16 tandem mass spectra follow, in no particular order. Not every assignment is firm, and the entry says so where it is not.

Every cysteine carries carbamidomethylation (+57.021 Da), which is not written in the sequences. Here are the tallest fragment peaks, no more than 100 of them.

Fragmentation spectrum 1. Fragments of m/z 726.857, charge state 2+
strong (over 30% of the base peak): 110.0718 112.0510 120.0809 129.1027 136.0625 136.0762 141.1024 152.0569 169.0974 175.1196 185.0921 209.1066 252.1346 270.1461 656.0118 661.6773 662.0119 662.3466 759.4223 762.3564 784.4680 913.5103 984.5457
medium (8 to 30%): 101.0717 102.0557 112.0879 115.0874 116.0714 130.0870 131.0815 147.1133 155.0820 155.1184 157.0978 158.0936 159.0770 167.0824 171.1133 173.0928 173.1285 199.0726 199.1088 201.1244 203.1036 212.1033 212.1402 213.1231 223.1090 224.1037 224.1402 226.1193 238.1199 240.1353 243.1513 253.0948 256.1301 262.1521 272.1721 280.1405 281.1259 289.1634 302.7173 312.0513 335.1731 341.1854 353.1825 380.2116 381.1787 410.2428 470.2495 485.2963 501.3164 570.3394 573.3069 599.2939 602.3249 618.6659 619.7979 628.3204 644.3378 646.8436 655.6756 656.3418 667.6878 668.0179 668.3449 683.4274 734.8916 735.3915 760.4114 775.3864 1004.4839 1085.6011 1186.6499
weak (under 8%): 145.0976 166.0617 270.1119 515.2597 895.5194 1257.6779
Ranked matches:
  PATTAETLS[Phospho]LVNR (95%)
Mods: phosphorylation on S9
Fragment matches:
102.0557: Imm-E
112.0879: Imm-R-NH3
141.1024: a2
158.0936: y1-NH3
169.0974: b2
175.1196: y1
252.1346: b3-H2O
270.1461: b3
289.1634: y2
353.1825: b4-H2O
501.3164: y4
570.3394: y5-H3PO4
683.4274: y6-H3PO4
784.4680: y7-H3PO4
913.5103: y8-H3PO4
984.5457: y9-H3PO4
1085.6011: y10-H3PO4
1186.6499: y11-H3PO4
1257.6779: y12-H3PO4

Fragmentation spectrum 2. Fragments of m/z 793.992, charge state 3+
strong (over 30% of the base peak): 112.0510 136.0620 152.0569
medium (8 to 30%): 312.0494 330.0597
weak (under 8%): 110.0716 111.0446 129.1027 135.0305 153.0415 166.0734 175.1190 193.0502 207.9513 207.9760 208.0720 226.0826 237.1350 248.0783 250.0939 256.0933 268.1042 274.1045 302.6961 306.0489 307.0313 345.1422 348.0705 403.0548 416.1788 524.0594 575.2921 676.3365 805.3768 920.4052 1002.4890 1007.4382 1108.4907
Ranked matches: no peptide assigned

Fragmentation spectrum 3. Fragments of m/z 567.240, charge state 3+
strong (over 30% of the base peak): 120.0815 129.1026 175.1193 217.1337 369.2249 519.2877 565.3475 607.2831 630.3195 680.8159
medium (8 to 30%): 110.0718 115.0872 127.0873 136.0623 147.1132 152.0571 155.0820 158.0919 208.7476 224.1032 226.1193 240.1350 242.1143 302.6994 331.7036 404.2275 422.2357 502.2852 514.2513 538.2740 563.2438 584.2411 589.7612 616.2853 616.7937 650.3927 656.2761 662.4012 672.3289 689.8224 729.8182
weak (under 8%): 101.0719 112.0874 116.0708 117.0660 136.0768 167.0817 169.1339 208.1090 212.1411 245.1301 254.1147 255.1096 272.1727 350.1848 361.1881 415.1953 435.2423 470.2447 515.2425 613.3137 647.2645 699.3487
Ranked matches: none found

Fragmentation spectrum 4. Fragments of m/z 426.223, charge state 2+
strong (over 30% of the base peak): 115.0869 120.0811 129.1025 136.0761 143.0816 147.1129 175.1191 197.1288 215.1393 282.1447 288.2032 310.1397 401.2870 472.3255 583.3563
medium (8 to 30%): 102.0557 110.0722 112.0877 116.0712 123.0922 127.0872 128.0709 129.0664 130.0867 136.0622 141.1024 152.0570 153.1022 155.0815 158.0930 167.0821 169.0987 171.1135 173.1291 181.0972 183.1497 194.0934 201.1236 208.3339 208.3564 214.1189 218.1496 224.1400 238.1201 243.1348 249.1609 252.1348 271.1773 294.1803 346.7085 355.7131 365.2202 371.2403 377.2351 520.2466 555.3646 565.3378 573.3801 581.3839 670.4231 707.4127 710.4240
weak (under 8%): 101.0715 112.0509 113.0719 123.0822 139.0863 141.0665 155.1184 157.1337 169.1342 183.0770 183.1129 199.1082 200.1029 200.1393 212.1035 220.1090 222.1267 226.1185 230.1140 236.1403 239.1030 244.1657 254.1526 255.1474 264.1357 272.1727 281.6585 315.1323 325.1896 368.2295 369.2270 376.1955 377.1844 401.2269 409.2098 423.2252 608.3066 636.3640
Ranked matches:
  T[Phospho]PTALLR (99%)
Mods: phosphorylation on T1
Fragment matches:
112.0877: Imm-R-NH3
158.0930: y1-NH3
175.1191: y1
181.0972: b2-H3PO4
271.1773: y2-NH3
282.1447: b3-H3PO4
288.2032: y2
377.2351: parent-H3PO4²⁺
401.2870: y3
472.3255: y4
555.3646: y5-H2O
670.4231: y6

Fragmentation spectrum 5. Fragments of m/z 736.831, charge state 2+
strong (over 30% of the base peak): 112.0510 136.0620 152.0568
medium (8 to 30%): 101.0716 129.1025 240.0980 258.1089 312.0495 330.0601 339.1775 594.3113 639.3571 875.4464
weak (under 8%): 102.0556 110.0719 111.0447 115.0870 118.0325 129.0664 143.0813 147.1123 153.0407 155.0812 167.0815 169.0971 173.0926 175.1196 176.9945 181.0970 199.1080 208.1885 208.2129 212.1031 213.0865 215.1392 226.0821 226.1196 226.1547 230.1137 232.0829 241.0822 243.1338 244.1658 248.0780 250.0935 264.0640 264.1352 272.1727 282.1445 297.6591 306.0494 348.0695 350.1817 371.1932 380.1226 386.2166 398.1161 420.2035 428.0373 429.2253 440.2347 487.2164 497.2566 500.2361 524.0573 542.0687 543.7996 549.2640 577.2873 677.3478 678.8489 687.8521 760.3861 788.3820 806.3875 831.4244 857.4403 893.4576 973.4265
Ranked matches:
  IEQEPTT[Phospho]PGGHAR (98%)
Mods: phosphorylation on T7
Fragment matches:
101.0716: Imm-Q
102.0556: Imm-E
110.0719: Imm-H
175.1196: y1
215.1392: a2
243.1338: b2
297.6591: y6²⁺
339.1775: y7-H3PO4²⁺
371.1932: b3
440.2347: y4
487.2164: y9²⁺
497.2566: y5
500.2361: b4
577.2873: y6-NH3
594.3113: y6
677.3478: y7-H3PO4
875.4464: y9-H3PO4
973.4265: y9

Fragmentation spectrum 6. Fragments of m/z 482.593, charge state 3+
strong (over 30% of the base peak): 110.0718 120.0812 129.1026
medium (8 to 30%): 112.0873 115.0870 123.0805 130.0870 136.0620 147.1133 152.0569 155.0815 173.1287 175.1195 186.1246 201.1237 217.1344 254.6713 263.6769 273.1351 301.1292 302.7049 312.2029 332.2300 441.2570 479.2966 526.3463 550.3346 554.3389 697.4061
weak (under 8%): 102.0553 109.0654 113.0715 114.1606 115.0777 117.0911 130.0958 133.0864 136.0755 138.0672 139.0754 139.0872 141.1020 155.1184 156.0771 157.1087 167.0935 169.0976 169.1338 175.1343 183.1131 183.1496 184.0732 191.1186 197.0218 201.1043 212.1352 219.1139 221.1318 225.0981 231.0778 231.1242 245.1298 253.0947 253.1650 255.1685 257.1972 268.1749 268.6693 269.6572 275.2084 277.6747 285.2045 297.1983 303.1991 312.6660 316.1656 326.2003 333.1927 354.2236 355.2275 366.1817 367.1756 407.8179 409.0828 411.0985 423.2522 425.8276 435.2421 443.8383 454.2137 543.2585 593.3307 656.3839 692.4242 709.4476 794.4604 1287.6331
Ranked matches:
  RKSS[Phospho]LPFAFGKK (50%)
  RKS[Phospho]SLPFAFGKK (45%)
The site of the modification is ambiguous.
Fragment matches (best match):
112.0873: Imm-R-NH3
120.0812: Imm-F
129.1026: y1-H2O
130.0870: y1-NH3
147.1133: y1
221.1318: b4-H3PO4²⁺
257.1972: y2-H2O
268.1749: b2-NH3
275.2084: y2
277.6747: b5-H3PO4²⁺
285.2045: b2
316.1656: internal PFA
326.2003: b6-H3PO4²⁺
332.2300: y3
333.1927: internal FGK
354.2236: b3-H2O
366.1817: b6-H2O²⁺
441.2570: b4-H3PO4
479.2966: y4
550.3346: y5
554.3389: b5-H3PO4
697.4061: y6
794.4604: y7

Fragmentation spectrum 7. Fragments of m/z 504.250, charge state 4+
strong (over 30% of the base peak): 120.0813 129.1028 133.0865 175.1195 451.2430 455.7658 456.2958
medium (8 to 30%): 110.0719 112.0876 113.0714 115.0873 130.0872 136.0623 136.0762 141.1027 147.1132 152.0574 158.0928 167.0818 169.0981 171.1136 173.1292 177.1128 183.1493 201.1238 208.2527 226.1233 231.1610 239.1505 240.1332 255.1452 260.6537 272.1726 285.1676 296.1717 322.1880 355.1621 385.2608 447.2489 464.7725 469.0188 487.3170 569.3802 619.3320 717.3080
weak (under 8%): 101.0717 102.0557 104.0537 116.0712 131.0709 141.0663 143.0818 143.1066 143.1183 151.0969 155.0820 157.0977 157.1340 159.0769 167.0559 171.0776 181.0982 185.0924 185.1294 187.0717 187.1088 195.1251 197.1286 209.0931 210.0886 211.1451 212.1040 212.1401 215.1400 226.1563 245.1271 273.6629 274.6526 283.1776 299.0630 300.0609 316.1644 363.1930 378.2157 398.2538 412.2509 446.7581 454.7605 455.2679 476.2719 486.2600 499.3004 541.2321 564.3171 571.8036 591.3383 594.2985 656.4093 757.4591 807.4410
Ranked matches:
  RQPS[Phospho]PAPAADADTSIAIPR (99%)
Mods: phosphorylation on S4
Fragment matches:
101.0717: Imm-Q
112.0876: Imm-R-NH3
158.0928: y1-NH3
175.1195: y1
226.1233: b4-H3PO4²⁺
240.1332: internal APA
255.1452: y2-NH3
272.1726: y2
274.6526: b5-H3PO4²⁺
285.1676: b2
355.1621: internal PAAD
385.2608: y3
451.2430: b4-H3PO4
456.2958: y4
541.2321: internal PAADAD
569.3802: y5
619.3320: b6-H3PO4
656.4093: y6
717.3080: b6
757.4591: y7

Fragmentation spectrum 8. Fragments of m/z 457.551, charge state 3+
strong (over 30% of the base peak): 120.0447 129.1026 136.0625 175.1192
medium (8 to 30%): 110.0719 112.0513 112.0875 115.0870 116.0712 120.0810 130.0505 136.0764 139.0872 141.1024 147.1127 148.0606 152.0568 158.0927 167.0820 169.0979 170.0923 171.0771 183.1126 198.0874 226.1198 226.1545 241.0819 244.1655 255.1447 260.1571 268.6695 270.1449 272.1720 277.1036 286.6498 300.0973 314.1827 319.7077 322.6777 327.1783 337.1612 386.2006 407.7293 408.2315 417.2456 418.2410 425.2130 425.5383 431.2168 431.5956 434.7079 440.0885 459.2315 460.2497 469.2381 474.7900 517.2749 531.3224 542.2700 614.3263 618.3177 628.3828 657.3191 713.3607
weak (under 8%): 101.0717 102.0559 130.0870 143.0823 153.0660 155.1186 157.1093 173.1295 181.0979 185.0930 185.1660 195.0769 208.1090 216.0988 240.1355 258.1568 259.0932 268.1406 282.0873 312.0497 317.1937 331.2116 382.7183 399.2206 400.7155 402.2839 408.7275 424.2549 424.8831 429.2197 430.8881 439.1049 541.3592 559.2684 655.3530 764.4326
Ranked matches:
  SRTNT[Phospho]LTGSTPR (75%)
  S[Phospho]RTNTLTGSTPR (10%)
  SRTNTLT[Phospho]GSTPR (5%)
The site of the modification is ambiguous.
Fragment matches (best match):
112.0875: Imm-R-NH3
157.1093: y1-H2O
158.0927: y1-NH3
175.1192: y1
255.1447: y2-NH3
272.1720: y2
317.1937: a3
327.1783: b3-H2O
407.7293: y8-H3PO4²⁺
459.2315: b4
460.2497: y4
517.2749: y5
542.2700: b5-H3PO4
618.3177: y6
655.3530: b6-H3PO4

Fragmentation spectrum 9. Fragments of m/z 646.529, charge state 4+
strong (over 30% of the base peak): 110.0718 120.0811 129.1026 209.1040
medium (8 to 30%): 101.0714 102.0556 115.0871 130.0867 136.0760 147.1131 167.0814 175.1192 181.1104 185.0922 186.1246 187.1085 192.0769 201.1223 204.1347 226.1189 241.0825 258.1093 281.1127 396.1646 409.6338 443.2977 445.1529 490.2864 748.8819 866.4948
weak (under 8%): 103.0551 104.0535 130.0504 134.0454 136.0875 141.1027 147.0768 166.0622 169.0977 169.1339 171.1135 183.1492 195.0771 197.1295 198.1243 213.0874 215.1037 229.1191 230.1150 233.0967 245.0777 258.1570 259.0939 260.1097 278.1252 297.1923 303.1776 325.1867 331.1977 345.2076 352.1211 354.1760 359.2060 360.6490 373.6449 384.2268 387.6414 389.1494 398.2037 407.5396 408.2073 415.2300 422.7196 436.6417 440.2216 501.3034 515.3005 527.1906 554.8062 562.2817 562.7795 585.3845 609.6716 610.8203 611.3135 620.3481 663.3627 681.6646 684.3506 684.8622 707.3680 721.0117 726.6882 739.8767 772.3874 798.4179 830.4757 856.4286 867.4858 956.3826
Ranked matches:
  AHS[Phospho]FNHDVEMQELPRPDS[Phospho]KGK at M+1 (99%)
Mods: phosphorylation on S3 and phosphorylation on S18
Fragment matches:
101.0714: Imm-Q
102.0556: Imm-E
104.0535: Imm-M
110.0718: Imm-H
120.0811: Imm-F
129.1026: y1-H2O
130.0867: y1-NH3
147.1131: y1
167.0814: y4³⁺
181.1104: a2
185.0922: internal PD-CO
186.1246: y2-H2O
187.1085: y2-NH3
201.1223: internal VE-CO
204.1347: y2
209.1040: b2
213.0874: internal PD
215.1037: internal DV
229.1191: internal VE
230.1150: internal QE-CO
258.1093: internal QE
260.1097: internal MQ
278.1252: b3-H3PO4
387.6414: b6²⁺
389.1494: internal EMQ
396.1646: b7-H3PO4²⁺
436.6417: b7-NH3²⁺
445.1529: b7²⁺
490.2864: y9-H3PO4²⁺
554.8062: y10-H3PO4²⁺
748.8819: y13-H3PO4²⁺
798.4179: y14-H3PO4²⁺
866.4948: y8-H3PO4
867.4858: y8-H3PO4+i

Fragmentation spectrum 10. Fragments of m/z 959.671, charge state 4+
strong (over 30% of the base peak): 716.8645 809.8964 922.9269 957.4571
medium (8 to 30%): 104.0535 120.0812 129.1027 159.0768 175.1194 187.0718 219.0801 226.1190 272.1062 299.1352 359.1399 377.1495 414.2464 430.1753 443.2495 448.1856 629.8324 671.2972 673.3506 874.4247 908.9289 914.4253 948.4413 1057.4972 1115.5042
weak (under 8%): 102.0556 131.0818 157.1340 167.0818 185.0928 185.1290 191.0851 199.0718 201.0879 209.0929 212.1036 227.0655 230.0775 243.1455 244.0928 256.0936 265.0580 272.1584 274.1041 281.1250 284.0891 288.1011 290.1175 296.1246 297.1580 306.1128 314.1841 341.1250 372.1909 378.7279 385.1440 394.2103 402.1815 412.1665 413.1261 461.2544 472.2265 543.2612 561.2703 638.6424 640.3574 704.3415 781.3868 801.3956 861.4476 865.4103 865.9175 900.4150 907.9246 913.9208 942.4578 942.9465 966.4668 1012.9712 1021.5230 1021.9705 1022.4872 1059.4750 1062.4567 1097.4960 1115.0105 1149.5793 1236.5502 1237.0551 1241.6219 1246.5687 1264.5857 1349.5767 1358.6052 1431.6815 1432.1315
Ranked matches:
  ASMSAIANKFQDNEDAEPS[Phospho]EGESSPFEEVSRPAAR at M+2 (95%)
Mods: phosphorylation on S19
Fragment matches:
102.0556: Imm-E
104.0535: Imm-M
120.0812: Imm-F
131.0818: a2
157.1340: internal AI-CO
159.0768: b2
167.0818: internal SP-H2O
175.1194: y1
185.0928: internal SP
185.1290: internal AI
187.0718: internal DA
191.0851: internal SM-CO
201.0879: internal AE
219.0801: internal SM
230.0775: internal DN
243.1455: internal NK
244.0928: internal QD
256.0936: internal GES-H2O
265.0580: internal PS[Phospho]
272.1062: b3-H2O
272.1584: internal SAI
274.1041: internal GES
288.1011: internal SMS-H2O
290.1175: b3
306.1128: internal SMS
314.1841: internal ANK
359.1399: b4-H2O
377.1495: b4
378.7279: y7²⁺
414.2464: y4
430.1753: b5-H2O
443.2495: y8²⁺
448.1856: b5
461.2544: internal ANKF
543.2612: b6-H2O
561.2703: b6
629.8324: y11²⁺
640.3574: y6-NH3
671.2972: y18³⁺
673.3506: y12²⁺
716.8645: y13²⁺
781.3868: y14²⁺
809.8964: y15²⁺
865.4103: y16-H2O²⁺
865.9175: y16-H2O²⁺+i
908.9289: y17-H3PO4²⁺
957.4571: y18-H3PO4²⁺
1021.5230: b10
1021.9705: y19-H3PO4²⁺
1022.4872: y19-H3PO4²⁺+i
1057.4972: y20-H3PO4²⁺
1062.4567: y19-NH3²⁺
1115.0105: y21-H3PO4²⁺
1115.5042: y21-H3PO4²⁺+i
1149.5793: b11
1236.5502: y23-H3PO4²⁺
1237.0551: y23-H3PO4²⁺+i
1241.6219: y11-NH3

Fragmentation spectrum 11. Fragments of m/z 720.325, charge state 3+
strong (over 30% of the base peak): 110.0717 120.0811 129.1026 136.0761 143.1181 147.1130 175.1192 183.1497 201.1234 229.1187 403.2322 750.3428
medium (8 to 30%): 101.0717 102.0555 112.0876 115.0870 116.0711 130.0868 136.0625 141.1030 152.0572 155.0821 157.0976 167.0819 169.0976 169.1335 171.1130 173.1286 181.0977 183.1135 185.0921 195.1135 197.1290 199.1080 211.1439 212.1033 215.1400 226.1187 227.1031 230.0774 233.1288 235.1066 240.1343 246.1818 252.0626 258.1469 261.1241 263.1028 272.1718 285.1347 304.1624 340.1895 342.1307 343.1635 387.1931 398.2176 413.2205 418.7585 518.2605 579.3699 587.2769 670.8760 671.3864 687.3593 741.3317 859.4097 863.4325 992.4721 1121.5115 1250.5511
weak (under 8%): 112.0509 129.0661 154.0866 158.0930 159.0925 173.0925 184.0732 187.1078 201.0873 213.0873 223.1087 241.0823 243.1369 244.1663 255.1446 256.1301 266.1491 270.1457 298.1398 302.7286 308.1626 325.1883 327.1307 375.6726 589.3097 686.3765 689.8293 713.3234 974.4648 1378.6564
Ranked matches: none found

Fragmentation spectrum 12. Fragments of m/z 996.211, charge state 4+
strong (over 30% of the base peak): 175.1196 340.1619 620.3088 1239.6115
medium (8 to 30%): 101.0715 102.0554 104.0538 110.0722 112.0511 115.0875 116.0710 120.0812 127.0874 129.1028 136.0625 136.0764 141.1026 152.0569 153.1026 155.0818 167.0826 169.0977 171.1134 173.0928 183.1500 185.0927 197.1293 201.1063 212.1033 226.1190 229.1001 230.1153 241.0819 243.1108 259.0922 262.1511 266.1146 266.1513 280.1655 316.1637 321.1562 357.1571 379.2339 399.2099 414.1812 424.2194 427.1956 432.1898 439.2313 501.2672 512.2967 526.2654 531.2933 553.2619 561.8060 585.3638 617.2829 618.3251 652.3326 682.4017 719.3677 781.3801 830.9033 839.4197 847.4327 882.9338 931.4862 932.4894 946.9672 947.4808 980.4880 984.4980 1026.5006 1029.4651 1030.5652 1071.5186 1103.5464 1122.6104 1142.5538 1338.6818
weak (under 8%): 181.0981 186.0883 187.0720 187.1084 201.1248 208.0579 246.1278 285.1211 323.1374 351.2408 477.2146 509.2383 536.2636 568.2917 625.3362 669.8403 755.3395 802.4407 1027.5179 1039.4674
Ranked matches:
  VPS[Phospho]LPPTQEVEEEGPMQGMVSPNQVPASHQTSPTASR at M+2 (85%)
  VPSLPPT[Phospho]QEVEEEGPMQGMVSPNQVPASHQTSPTASR at M+2 (15%)
The site of the modification is ambiguous.
Mods: phosphorylation on S3
Fragment matches (best match):
101.0715: Imm-Q
102.0554: Imm-E
104.0538: Imm-M
110.0722: Imm-H
175.1196: y1
197.1293: b2
262.1511: y2
266.1513: y5²⁺
316.1637: y3-NH3
340.1619: internal PNQ
357.1571: internal PMQ
379.2339: b4-H3PO4
414.1812: internal GPMQ
424.2194: y8²⁺
427.1956: internal SPNQ
439.2313: internal PNQV
477.2146: b4
531.2933: y5
536.2636: y10²⁺
553.2619: internal PPTQE
618.3251: y6
620.3088: y12²⁺
652.3326: internal PPTQEV
669.8403: y13²⁺
719.3677: y7
802.4407: b8-H3PO4
830.9033: y16-NH3²⁺
839.4197: y16²⁺
847.4327: y8
882.9338: y17²⁺
931.4862: b9-H3PO4
932.4894: y18²⁺
984.4980: y9
1026.5006: y20²⁺
1029.4651: b9
1030.5652: b10-H3PO4
1071.5186: y10
1142.5538: y11
1239.6115: y12
1338.6818: y13

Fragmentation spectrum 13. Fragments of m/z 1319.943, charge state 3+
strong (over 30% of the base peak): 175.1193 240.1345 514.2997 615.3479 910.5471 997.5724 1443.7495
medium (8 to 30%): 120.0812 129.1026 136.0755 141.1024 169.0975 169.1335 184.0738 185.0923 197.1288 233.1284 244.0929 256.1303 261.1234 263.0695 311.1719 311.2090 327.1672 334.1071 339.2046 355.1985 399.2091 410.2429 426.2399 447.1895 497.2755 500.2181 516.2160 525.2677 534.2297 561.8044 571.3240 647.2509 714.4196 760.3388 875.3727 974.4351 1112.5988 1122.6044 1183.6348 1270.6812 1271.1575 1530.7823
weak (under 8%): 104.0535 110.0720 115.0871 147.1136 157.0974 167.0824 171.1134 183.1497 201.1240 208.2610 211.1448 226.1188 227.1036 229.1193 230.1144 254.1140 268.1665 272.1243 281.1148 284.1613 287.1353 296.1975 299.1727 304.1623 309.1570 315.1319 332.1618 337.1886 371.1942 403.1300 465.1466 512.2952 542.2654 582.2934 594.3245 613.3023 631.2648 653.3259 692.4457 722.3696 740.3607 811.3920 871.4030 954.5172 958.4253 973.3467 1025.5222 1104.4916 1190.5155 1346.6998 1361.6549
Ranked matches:
  M[Oxidation]DAMS[Phospho]ILDVESPVASPAAVADGAMSPYADSPVVTPLER at M+2 (85%)
  M[Oxidation]DAMSILDVES[Phospho]PVASPAAVADGAMSPYADSPVVTPLER at M+2 (5%)
The site of the modification is ambiguous.
Mods: oxidation on M1 and phosphorylation on S5
Fragment matches (best match):
104.0535: Imm-M
136.0755: Imm-Y
141.1024: internal PA-CO
157.0974: internal SP-CO
167.0824: internal SP-H2O
169.0975: internal PA
169.1335: internal PV-CO
171.1134: internal VA
175.1193: y1
183.1497: internal PL-CO
185.0923: internal SP
197.1288: internal PV
201.1240: internal VT
211.1448: internal PL
229.1193: internal LD
233.1284: internal PY-CO
240.1345: internal PAA
244.0929: internal ADG
256.1303: internal ASP
261.1234: internal PY
263.0695: b2
268.1665: internal PVA
284.1613: internal SPV
287.1353: y2-NH3
296.1975: internal PVV
299.1727: y5-H2O²⁺
304.1623: y2
315.1319: internal ADGA
327.1672: internal ASPA
332.1618: internal PYA
334.1071: b3
339.2046: internal PAAV
355.1985: internal SPVA
410.2429: internal PAAVA
447.1895: internal PYAD
465.1466: b4
497.2755: y4-NH3
514.2997: y4
525.2677: internal PAAVAD
615.3479: y5
631.2648: internal PYADSP
647.2509: b6-H3PO4
714.4196: y6
760.3388: b7-H3PO4
875.3727: b8-H3PO4
910.5471: y8
973.3467: b8
974.4351: b9-H3PO4
997.5724: y9
1112.5988: y10
1183.6348: y11
1190.5155: b11-H3PO4
1346.6998: y12
1443.7495: y13
1530.7823: y14

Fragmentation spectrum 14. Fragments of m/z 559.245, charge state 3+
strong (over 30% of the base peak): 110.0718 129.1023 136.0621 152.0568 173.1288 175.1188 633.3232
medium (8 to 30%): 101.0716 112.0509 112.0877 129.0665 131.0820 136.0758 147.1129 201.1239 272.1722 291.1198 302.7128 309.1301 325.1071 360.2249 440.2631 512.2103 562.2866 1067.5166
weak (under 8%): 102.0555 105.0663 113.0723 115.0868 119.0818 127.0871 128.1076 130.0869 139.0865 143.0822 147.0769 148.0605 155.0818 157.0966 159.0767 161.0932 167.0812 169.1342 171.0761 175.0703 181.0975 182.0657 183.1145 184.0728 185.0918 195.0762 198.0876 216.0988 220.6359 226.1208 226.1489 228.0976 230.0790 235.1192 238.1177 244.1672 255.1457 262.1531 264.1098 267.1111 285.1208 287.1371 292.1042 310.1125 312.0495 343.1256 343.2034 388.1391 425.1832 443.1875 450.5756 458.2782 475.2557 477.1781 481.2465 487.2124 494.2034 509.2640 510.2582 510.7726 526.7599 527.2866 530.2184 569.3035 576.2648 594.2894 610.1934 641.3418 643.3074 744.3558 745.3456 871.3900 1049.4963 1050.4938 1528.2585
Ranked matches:
  SASNTS[Phospho]LSSQASDNVK (40%)
  SASNT[Phospho]SLSSQASDNVK (15%)
  SAS[Phospho]NTSLSSQASDNVK (15%)
  SASNTSLS[Phospho]SQASDNVK (15%)
The site of the modification is ambiguous.
Fragment matches (best match):
101.0716: Imm-Q
129.1023: y1-H2O
130.0869: y1-NH3
131.0820: a2
147.1129: y1
159.0767: b2
228.0976: b3-H2O
343.1256: b4-NH3
343.2034: y3-NH3
360.2249: y3
443.1875: b5-H2O
475.2557: y4
530.2184: b6-H3PO4
562.2866: y5
610.1934: b6-H2O
633.3232: y6
643.3074: b7-H3PO4
744.3558: y7-NH3

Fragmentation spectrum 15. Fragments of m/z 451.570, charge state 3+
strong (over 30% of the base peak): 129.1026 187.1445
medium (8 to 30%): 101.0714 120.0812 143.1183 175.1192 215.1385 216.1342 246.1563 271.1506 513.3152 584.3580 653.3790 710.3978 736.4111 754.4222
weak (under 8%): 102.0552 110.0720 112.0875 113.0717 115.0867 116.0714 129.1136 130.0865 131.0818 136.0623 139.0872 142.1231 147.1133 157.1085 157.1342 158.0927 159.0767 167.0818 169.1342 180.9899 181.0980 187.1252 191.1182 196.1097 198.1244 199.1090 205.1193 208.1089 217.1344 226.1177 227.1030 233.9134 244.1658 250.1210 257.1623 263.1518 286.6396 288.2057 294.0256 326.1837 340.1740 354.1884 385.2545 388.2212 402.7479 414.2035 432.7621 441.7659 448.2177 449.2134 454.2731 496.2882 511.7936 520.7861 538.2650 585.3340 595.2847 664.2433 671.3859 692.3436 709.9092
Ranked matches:
  TLASKTS[Phospho]APQLR (85%)
  TLASKT[Phospho]SAPQLR (10%)
The site of the modification is ambiguous.
Mods: phosphorylation on S7
Fragment matches (best match):
101.0714: Imm-Q
112.0875: Imm-R-NH3
129.1136: Imm-R
157.1085: y1-H2O
158.0927: y1-NH3
175.1192: y1
187.1445: a2
215.1385: b2
257.1623: y4²⁺
288.2057: y2
388.2212: internal ASKT
441.7659: y8-H3PO4²⁺
496.2882: y4-NH3
513.3152: y4
520.7861: y10-H3PO4²⁺
584.3580: y5
585.3340: b6-NH3
653.3790: y6-H3PO4
671.3859: b7-H3PO4
754.4222: y7-H3PO4

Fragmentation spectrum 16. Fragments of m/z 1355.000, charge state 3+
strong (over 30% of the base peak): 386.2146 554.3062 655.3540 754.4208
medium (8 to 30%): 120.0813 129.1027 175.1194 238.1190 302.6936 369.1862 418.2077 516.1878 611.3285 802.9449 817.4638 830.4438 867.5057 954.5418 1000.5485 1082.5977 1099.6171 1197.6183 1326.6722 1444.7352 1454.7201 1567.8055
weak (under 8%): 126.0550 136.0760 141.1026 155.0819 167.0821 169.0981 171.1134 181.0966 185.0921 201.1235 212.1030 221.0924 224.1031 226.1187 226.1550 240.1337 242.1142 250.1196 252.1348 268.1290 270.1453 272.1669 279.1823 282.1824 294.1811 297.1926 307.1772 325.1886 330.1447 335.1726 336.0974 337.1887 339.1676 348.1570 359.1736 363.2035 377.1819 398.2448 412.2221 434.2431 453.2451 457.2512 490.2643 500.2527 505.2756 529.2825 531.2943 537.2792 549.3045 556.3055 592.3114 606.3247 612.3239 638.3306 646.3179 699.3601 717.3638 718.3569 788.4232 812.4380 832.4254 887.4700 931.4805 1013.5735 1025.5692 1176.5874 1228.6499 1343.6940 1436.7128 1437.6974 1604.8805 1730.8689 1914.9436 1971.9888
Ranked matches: unknown

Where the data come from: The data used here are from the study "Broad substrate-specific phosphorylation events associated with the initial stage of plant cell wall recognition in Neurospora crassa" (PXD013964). Sample from Neurospora crassa. The data come from Q Exactive.